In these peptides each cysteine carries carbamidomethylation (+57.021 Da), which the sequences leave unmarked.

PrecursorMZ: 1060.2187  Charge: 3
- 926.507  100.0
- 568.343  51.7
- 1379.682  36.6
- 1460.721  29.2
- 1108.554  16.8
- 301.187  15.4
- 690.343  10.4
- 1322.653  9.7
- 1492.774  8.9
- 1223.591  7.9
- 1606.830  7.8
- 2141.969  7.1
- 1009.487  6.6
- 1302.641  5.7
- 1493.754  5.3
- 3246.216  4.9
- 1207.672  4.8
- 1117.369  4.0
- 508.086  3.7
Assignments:
301.19: y3+
568.34: y6+
926.51: y10+
1302.64: y13+
1460.72: y15+
1009.49: b9+
1108.55: b10+
1223.59: b11+
1322.65: b12+
1379.68: b13+
690.34: b13++
1492.77: b14+
Best candidate: ETGLTHEQLVDVGILIGTDFNPGGFPGIGPK - fairly confident
Modified residues: none | Formula: C144H224N36O45 | Intensity explained: 89% | Bonds covered: 11 of 30 | Source protein: Flap endonuclease 1 (fen, A0A060HFX3) | Location: 218-248 | Neutral mass: 3177.634 Da

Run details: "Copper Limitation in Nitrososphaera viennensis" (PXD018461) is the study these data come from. The sample derives from Nitrososphaera viennensis EN76. Proteins were subjected to digestion with trypsin. The peptides were measured on Q Exactive Plus. Fragment peaks have been charge-reduced to 1+ wherever their charge could be determined.